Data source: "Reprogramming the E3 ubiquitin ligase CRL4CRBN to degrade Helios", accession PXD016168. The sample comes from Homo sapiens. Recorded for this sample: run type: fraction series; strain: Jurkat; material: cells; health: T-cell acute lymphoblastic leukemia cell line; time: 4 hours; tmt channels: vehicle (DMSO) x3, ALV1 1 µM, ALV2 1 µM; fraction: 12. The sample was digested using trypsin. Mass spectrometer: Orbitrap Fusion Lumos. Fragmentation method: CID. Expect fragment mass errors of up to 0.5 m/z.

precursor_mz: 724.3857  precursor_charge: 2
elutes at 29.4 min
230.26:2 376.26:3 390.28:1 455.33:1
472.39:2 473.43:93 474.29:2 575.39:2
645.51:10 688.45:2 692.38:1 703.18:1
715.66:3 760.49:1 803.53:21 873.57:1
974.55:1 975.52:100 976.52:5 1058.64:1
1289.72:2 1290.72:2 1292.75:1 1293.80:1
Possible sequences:
  [TMT6plex]-C[Carbamidomethyl]GQLDGDPK[TMT6plex]: near certain, 99%
Molecular formula: C55[13C]8H104N14[15N]2O20S; Bonds covered: 6 of 8; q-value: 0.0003; Protein: Phosphatidylinositol-3,5-bisphosphate 3-phosphatase MTMR6 (MTMR6, Q9Y217); Taxon: Homo sapiens; Neutral mass: 1446.757 Da; Order not shown by the fragments: G2-Q3, G6-D7
Assigned peaks:
y1	376.26
y2	473.43
y4	645.51
b1	390.28
b3	575.39
b4	688.45
b5	803.53
b7	975.52
prec-H2O++	715.66
y2 iso1	474.29
b7 iso1	976.52